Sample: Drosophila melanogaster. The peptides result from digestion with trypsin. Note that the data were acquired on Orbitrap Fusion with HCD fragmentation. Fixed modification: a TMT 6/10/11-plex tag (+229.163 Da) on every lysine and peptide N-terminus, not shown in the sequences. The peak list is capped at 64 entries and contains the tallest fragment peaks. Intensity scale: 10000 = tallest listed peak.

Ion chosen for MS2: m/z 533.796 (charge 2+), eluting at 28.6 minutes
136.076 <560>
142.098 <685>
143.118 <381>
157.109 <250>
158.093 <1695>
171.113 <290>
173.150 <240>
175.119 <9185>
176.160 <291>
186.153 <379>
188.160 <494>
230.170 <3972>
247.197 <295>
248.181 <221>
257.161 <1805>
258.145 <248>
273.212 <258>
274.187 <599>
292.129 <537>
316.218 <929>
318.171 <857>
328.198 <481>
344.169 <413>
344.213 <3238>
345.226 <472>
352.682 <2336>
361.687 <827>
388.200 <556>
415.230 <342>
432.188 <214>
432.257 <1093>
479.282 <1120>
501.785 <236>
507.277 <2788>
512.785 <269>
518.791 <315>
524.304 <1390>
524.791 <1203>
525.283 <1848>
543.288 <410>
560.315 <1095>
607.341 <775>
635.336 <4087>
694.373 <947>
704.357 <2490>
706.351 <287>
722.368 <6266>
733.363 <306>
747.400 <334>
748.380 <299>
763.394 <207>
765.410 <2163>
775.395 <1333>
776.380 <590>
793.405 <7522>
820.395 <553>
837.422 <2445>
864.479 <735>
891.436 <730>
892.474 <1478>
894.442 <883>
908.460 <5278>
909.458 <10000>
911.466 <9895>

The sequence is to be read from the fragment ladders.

Since the precursor at m/z 533.796 has charge 2+, its neutral mass is 1065.577 Da.

y series | from C-terminus | start H2O + H+ (19.018):
y1 175.119: +156.101 = R
y2 274.187: +99.068 = V
y3 345.226: +71.039 = A
y4 432.257: +87.031 = S
y5 560.315: +128.058 = Q
Going from the last y ion to the whole peptide (MH+): 506.27 = possibly N + Y, after taking off the terminal +229.16 (order not shown)

b-ion ladder, read starting at the N-terminus, from a single proton (1.007):
b1 344.213: +343.206 = N with the terminal +229.16
b2 507.277: +163.064 = Y
b3 635.336: +128.059 = Q
b4 722.368: +87.032 = S
b5 793.405: +71.037 = A
b6 892.474: +99.069 = V
Delta mass, final b ion to full peptide (MH+ minus water): 156.10 = R

Answer: the peptide is NYQSAVR, with calculated mass 1065.577 Da.

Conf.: secure
Fragment ions: 175.119 y1 | 793.405 b5 | 722.368 b4 | 635.336 b3 | 230.170 cleaved tag | 344.213 b1 | 507.277 b2 | 704.357 b4-H2O | 765.410 a5 | 525.283 precursor-NH3^2 | 257.161 y2-NH3 | 158.093 y1-NH3 | 892.474 b6 | 775.395 b5-H2O | 524.791 precursor-H2O^2 | 479.282 a2 | 560.315 y5 | 432.257 y4 | 694.373 a4 | 316.218 a1 | 607.341 a3 | 864.479 a6 | 274.187 y2 | 776.380 b5-NH3 | 136.076 Y immonium | 292.129 internal-YQ | 328.198 y3-NH3 | 345.226 y3 | 543.288 y5-NH3 | 143.118 internal-AV-CO | 415.230 y4-NH3 | 171.113 internal-AV | 706.351 y6-NH3 | 157.109 y1-H2O | 258.145 internal-SAV